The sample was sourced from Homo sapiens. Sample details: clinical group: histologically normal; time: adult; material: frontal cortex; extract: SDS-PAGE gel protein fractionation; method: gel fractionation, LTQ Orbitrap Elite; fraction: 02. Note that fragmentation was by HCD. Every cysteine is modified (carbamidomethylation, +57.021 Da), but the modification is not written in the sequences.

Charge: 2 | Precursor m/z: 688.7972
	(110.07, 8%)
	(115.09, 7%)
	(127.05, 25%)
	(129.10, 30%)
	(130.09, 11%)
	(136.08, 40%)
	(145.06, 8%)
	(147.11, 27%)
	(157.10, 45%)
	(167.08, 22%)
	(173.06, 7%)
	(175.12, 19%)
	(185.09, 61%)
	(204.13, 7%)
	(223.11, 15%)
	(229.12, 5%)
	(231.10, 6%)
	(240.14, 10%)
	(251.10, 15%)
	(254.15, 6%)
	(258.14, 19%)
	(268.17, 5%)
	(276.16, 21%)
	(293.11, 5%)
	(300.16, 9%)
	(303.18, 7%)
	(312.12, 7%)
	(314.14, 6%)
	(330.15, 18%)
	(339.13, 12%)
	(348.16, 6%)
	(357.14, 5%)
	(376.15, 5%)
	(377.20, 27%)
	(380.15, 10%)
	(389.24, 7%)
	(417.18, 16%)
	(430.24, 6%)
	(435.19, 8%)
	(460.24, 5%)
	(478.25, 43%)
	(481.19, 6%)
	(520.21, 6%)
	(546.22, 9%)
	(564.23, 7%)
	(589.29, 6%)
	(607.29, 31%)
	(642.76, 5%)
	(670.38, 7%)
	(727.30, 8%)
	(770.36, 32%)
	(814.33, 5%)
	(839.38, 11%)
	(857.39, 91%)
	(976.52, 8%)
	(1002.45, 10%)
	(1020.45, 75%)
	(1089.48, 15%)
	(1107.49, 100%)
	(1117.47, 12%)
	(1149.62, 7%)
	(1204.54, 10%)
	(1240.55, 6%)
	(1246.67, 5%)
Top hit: GDPSYSYETTEK
Reliability: 99%
Molecular formula: C59H85N13O25
Explained intensity: 79%
Bond coverage: 10 of 11
Species: Homo sapiens
Order not shown by the fragments: G1-D2
Fragment ions: 1107.49 y9, 857.39 y7, 1020.45 y8, 185.09 int. PS, 157.10 int. PS-CO, 478.25 y4, 136.08 imm Y, 770.36 y6, 607.29 y5, 129.10 y1-H2O, 147.11 y1, 377.20 y3, 167.08 int. PS-H2O, 276.16 y2, 258.14 y2-H2O, 330.15 int. PSY-H2O, 251.10 int. SY, 223.11 int. SY-CO, 1089.48 y9-H2O, 339.13 b4-H2O, 839.38 y7-H2O, 130.09 y1-NH3, 380.15 int. SYE, 1204.54 y10, 1002.45 y8-H2O, 145.06 a2, 727.30 int. PSYSYE, 435.19 int. PSYS, 173.06 b2, 589.29 y5-H2O, 231.10 int. ET, 348.16 int. PSY, 481.19 int. SYET, 520.21 b5, 357.14 b4, 460.24 y4-H2O, 293.11 int. YE